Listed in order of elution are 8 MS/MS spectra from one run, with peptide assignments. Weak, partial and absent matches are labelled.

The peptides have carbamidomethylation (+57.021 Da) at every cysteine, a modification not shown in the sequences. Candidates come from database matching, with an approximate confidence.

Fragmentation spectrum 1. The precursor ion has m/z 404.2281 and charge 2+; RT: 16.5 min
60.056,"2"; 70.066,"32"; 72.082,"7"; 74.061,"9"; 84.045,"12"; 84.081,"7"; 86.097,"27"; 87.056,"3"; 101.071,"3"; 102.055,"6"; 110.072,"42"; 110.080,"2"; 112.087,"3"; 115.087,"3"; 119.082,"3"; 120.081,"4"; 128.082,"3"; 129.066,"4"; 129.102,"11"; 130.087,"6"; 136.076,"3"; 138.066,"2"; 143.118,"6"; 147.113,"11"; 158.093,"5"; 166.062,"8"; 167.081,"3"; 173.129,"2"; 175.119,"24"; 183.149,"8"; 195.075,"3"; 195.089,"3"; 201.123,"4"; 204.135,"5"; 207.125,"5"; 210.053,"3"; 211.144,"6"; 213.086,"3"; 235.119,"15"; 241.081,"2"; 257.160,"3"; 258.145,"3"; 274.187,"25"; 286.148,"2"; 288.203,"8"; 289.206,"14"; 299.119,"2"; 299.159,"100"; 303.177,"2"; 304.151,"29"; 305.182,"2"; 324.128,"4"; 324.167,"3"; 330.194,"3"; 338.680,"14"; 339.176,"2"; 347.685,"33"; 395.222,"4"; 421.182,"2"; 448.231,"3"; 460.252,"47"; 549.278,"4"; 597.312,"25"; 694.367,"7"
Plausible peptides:
1) LPHGEVR, 75%
2) other, 25%
Labelled peaks: 299.16 [y5 2+], 460.25 [y4], 110.07 [imm. H], 347.69 [y6 2+], 70.07 [imm. P], 86.10 [imm. L/I], 597.31 [y5], 274.19 [y2], 175.12 [y1], 235.12 [internal PH], 338.68 [y6-H2O 2+], 84.05 [imm. E-H2O], 183.15 [a2], 72.08 [imm. V], 694.37 [y6], 211.14 [b2], 102.06 [imm. E], 158.09 [y1-NH3], 207.13 [internal PH-CO], 395.22 [prec-H2O 2+], 324.13 [internal HGE], 112.09 [imm. R-NH3], 257.16 [y2-NH3], 195.09 [internal HG], 330.19 [b3-H2O], 339.18 [y6-NH3 2+], 421.18 [internal PHGE]

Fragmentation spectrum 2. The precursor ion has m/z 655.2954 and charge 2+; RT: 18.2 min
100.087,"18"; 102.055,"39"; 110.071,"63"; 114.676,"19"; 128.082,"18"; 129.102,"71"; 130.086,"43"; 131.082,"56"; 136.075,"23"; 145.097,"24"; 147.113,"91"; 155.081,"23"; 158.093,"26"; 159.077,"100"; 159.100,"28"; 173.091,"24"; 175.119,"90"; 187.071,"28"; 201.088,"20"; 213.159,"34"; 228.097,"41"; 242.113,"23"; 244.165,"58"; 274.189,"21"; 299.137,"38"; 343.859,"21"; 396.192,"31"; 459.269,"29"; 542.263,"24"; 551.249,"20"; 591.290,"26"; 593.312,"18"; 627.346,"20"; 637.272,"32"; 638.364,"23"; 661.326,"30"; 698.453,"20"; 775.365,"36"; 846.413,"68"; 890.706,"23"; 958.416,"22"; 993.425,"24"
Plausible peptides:
1) SASAM(ox)ANSDANVR, 99%
Matched intensity: 38% | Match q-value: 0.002
Labelled peaks: 159.08 [b2], 175.12 [y1], 846.41 [y8], 131.08 [a2], 228.10 [b3-H2O], 299.14 [b4-H2O], 775.37 [y7], 661.33 [y6], 459.27 [y4], 158.09 [y1-NH3], 993.43 [y9], 274.19 [y2]

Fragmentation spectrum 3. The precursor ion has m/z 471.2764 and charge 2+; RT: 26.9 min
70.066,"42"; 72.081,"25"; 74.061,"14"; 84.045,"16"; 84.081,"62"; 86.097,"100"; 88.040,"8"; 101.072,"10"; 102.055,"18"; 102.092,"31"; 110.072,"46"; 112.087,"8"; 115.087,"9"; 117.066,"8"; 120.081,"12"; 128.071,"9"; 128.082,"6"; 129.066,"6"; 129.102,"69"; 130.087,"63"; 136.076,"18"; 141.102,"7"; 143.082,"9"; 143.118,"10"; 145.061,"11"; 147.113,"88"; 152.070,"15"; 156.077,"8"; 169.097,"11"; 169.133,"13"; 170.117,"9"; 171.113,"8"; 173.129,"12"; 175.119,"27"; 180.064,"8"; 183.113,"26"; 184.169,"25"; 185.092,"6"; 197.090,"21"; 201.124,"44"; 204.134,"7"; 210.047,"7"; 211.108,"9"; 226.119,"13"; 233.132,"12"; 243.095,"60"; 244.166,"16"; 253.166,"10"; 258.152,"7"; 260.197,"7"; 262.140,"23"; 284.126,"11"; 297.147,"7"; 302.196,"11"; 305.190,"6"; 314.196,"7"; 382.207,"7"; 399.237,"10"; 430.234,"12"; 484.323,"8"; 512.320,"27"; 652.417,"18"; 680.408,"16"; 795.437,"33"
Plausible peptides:
1) LRELPADK, 80%
2) other, 20%
Labelled peaks: 86.10 [imm. L/I], 147.11 [y1], 129.10 [y1-H2O], 130.09 [y1-NH3], 84.08 [imm. K-NH3], 70.07 [imm. P], 795.44 [b7], 512.32 [b4], 262.14 [y2], 652.42 [a6], 102.06 [imm. E], 680.41 [b6], 84.05 [imm. E-H2O], 430.23 [y4], 284.13 [internal PAD], 253.17 [b2-NH3], 399.24 [b3], 88.04 [imm. D], 112.09 [imm. R-NH3], 484.32 [a4], 382.21 [b3-NH3], 305.19 [b5 2+]

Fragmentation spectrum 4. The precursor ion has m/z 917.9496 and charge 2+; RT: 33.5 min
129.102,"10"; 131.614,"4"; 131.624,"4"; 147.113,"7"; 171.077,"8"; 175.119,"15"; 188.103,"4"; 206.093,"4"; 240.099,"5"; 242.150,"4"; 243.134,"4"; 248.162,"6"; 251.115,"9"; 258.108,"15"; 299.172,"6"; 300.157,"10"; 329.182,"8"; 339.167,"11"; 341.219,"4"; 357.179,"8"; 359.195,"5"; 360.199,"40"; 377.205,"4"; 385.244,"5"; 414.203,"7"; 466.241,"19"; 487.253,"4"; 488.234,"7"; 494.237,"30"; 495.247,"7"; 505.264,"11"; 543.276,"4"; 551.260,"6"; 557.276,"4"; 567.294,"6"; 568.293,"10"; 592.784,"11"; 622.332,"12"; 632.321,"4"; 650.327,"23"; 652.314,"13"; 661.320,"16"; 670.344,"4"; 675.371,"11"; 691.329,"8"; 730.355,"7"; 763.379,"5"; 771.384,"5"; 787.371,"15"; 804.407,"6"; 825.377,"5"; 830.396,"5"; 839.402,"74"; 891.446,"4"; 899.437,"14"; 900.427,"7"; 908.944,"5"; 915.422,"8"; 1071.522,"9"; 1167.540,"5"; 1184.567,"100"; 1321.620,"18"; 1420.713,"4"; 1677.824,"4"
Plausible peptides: not identified

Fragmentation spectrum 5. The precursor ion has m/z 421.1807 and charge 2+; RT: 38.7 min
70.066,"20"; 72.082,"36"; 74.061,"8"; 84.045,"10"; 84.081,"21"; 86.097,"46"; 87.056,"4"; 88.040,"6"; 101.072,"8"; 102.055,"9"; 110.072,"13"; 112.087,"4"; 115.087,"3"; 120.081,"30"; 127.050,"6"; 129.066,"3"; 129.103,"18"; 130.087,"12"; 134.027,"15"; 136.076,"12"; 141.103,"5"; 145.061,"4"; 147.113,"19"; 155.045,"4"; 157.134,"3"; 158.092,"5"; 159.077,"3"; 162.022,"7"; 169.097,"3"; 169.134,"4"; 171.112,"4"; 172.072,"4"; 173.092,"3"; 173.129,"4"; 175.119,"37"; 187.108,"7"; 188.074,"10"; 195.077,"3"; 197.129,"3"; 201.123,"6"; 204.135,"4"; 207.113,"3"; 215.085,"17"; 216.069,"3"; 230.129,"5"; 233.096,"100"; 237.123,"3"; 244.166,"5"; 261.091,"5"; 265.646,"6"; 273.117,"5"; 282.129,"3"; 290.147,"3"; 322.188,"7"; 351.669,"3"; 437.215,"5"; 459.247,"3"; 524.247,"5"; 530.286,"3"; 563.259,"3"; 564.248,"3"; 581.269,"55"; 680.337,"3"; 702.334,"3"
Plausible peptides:
1) (ac)-MSGSFDR, 85%
2) other, 15%
Matched intensity: 40% | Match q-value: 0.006
Labelled peaks: 233.10 [a2], 581.27 [y5], 175.12 [y1], 120.08 [imm. F], 88.04 [imm. D], 437.22 [y3], 261.09 [b2], 158.09 [y1-NH3], 273.12 [y2-NH3], 524.25 [y4], 112.09 [imm. R-NH3], 290.15 [y2], 564.25 [y5-NH3], 563.26 [y5-H2O], 282.13 [y5-H2O 2+]

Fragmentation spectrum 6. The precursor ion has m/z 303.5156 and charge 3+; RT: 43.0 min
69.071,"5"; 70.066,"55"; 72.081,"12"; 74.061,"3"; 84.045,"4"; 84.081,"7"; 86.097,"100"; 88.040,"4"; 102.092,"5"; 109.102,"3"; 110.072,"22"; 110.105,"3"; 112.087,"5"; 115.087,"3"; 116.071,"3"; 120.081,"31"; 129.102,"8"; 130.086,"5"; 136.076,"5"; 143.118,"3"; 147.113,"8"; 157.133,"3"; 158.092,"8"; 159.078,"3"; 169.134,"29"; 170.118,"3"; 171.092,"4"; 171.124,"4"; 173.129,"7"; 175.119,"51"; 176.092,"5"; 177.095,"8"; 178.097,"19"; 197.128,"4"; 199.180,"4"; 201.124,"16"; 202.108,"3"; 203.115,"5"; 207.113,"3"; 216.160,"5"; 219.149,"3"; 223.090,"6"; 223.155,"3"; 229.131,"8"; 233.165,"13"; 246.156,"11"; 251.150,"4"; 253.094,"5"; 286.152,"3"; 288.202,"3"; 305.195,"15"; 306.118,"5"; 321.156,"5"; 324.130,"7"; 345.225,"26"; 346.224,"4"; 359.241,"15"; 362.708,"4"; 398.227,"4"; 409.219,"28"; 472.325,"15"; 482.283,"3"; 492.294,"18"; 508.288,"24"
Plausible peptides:
1) LADILAHR, 35%
2) other, 65%
Labelled peaks: 86.10 [imm. L/I], 175.12 [y1], 110.07 [imm. H], 305.20 [y5 2+], 158.09 [y1-NH3], 112.09 [imm. R-NH3], 362.71 [y6 2+], 88.04 [imm. D], 398.23 [y7 2+], 157.13 [a2]

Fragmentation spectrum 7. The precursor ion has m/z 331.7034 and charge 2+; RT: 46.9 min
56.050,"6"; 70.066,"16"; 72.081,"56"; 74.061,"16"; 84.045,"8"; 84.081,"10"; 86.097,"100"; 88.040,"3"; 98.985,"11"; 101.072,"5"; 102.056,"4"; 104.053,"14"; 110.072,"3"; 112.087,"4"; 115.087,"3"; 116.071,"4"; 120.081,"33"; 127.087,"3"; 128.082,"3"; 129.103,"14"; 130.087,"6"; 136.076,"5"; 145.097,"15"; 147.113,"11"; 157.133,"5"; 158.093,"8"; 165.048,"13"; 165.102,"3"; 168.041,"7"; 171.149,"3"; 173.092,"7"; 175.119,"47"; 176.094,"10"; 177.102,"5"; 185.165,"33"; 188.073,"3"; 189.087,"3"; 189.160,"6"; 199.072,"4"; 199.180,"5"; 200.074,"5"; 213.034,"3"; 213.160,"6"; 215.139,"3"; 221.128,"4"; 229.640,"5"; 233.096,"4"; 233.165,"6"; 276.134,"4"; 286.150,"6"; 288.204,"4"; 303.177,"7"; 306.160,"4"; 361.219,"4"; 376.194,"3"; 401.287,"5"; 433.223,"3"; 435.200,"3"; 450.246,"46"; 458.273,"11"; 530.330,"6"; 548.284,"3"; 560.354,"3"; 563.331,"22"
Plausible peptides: none found

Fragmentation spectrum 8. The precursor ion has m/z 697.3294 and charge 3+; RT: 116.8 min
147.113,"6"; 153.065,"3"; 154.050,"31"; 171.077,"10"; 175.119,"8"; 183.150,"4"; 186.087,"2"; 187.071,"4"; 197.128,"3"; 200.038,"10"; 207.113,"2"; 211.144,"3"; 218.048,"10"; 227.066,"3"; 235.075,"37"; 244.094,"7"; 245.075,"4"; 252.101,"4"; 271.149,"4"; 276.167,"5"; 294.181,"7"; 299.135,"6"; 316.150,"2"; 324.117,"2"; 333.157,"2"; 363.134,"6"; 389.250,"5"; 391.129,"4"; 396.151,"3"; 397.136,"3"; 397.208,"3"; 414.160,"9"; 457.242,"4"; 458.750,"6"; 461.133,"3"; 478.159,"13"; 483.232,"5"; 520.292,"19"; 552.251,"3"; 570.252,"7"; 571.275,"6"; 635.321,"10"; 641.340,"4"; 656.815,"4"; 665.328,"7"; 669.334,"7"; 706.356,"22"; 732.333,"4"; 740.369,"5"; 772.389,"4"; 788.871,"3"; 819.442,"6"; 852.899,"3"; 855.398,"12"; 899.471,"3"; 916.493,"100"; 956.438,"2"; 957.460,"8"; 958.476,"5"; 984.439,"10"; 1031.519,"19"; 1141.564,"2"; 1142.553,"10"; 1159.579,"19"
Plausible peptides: no peptide assigned

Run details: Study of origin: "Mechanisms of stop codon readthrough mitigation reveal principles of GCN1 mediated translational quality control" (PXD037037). Organisms in this study: Caenorhabditis elegans and Homo sapiens. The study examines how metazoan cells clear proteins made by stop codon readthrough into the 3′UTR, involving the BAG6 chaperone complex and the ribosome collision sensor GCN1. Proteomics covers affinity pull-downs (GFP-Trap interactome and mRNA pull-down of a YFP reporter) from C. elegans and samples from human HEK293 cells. Enzyme: trypsin. MS/MS on Q Exactive HF, fragmentation by HCD.